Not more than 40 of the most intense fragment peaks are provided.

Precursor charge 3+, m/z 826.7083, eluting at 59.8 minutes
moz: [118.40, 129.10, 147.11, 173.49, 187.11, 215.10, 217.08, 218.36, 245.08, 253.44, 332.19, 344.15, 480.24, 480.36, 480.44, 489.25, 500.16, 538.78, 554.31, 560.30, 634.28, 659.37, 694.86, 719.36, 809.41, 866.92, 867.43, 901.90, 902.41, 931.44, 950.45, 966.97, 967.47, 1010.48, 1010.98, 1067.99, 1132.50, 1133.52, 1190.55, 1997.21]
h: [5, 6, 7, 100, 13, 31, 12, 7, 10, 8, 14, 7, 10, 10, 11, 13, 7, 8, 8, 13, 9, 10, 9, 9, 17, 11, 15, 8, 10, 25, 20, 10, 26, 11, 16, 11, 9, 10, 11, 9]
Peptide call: VDEDSAEDTQSNDGKEVVEVGQK
Probability correct: 0.99
Mods: none; Chemical formula: C99H160N28O46; Calculated mass: 2477.1041 Da; Error: -0.4 ppm; Bonds covered: 11 of 22; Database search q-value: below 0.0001; Protein's organism: Homo sapiens; Observed mass: 2477.103 Da; Order not fixed by the main ion series: V1-D2, S5-A6, T9-Q10, S11-V17, E19-V20, G21-Q22
Identified fragments: 147.11 [y1], 332.19 [y3], 560.30 [y5], 659.37 [y6], 694.86 [y13++], 809.41 [y15++], 866.92 [y16++], 931.44 [y17++], 1010.48 [y19++], 1067.99 [y20++], 215.10 [b2], 344.15 [b3], 129.10 [y1-H2O], 187.11 [a2], 867.43 [y16++ isotope], 1010.98 [y19++ isotope]

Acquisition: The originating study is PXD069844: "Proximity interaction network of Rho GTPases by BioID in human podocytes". The sample was obtained from Homo sapiens. The sample: material: immortalized podocytes, streptavidin pulldown. Proteolysis: trypsin. Recorded on Orbitrap Fusion.